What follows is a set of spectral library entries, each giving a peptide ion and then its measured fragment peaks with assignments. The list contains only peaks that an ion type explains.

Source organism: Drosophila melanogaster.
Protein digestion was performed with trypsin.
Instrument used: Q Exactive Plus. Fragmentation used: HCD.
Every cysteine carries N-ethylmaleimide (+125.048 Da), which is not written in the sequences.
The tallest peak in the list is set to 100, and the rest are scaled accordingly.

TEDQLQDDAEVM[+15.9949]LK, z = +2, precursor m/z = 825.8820
129.103|25 = y1-H2O
147.113|16 = y1
203.103|39 = a2
231.098|70 = b2
242.150|17 = int QL
244.093|56 = int DQ
260.197|16 = y2
346.125|36 = b3
357.177|19 = int DQL
407.232|46 = y3
474.183|44 = b4
506.301|21 = y4
559.274|11 = a5
569.257|15 = b5-H2O
587.267|31 = b5
635.344|14 = y5
706.380|18 = y6
821.407|30 = y7
872.435|24 = y8-CH4SO
936.435|78 = y8
1000.499|26 = y9-CH4SO
1046.485|17 = y9-H2O
1047.466|30 = y9-NH3
1064.493|100 = y9
1113.583|18 = y10-CH4SO
1177.579|51 = y10
1288.621|9 = y11-NH3
1420.663|16 = y12
How sure: 99%